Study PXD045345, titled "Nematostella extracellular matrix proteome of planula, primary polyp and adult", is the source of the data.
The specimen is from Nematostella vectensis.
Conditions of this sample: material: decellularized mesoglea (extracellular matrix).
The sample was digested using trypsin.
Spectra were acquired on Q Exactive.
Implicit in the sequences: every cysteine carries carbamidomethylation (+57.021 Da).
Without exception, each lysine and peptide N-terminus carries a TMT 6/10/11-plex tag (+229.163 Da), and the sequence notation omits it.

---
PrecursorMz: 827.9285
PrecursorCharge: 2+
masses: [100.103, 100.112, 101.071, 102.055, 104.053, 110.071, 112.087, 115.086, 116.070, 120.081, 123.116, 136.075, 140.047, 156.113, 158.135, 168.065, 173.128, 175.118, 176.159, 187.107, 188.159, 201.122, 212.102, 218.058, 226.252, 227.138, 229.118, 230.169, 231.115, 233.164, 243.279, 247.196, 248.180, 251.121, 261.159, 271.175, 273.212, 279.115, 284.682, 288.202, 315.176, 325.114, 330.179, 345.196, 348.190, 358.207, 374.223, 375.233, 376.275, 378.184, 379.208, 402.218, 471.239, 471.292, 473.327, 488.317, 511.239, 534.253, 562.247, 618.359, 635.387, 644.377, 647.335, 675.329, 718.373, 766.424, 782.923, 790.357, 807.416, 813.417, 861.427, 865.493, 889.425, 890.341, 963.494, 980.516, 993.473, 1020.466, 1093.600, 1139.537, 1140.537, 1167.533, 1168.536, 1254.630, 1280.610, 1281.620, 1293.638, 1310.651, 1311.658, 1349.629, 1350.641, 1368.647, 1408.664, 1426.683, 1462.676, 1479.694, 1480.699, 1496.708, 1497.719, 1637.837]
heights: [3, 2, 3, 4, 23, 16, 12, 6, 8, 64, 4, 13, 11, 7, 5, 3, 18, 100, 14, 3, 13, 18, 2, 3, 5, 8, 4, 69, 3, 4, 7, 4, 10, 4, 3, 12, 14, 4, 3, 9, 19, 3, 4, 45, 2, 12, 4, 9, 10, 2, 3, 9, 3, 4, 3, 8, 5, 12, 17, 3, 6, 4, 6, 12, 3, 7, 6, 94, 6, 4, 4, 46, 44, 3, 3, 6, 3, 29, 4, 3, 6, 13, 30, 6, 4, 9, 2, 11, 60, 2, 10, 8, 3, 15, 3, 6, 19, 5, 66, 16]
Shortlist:
1. DGCLDVMFLSLR - secure, 99%
PTMs: only the fixed ones | Chemical formula: C69[13C]4H120N17[15N]O21S2 | Monoisotopic mass: 1653.8421 Da | Share of listed intensity explained: 61% | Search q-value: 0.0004 | Species: Nematostella vectensis | Measured neutral mass: 1653.842 Da | Residues whose order the peaks leave open: none
What each peak is:
| m/z | ion |
|---|---|
| 175.118 | y1 |
| 288.202 | y2 |
| 375.233 | y3 |
| 488.317 | y4 |
| 635.387 | y5 |
| 766.424 | y6 |
| 865.493 | y7 |
| 980.516 | y8 |
| 1093.600 | y9 |
| 1310.651 | y11 |
| 345.196 | b1 |
| 402.218 | b2 |
| 562.247 | b3 |
| 675.329 | b4 |
| 790.357 | b5 |
| 889.425 | b6 |
| 1020.466 | b7 |
| 1167.533 | b8 |
| 1280.610 | b9 |
| 271.175 | y2-NH3 |
| 358.207 | y3-NH3 |
| 471.292 | y4-NH3 |
| 618.359 | y5-NH3 |
| 963.494 | y8-NH3 |
| 1293.638 | y11-NH3 |
| 1349.629 | b10-H2O |
| 374.223 | a2 |
| 534.253 | a3 |
| 647.335 | a4 |
| 861.427 | a6 |
| 1139.537 | a8 |
| 173.128 | LS-CO internal |
| 201.122 | LS internal |
| 218.058 | GC internal |
| 229.118 | LD internal |
| 231.115 | VM internal |
| 233.164 | FL-CO internal |
| 251.121 | MF-CO internal |
| 261.159 | FL internal |
| 279.115 | MF internal |
| 330.179 | FLS-H2O internal |
| 348.190 | FLS internal |
| 378.184 | VMF internal |
| 104.053 | Imm-M |
| 112.087 | Imm-R-NH3 |
| 120.081 | Imm-F |
| 230.169 | intact tag |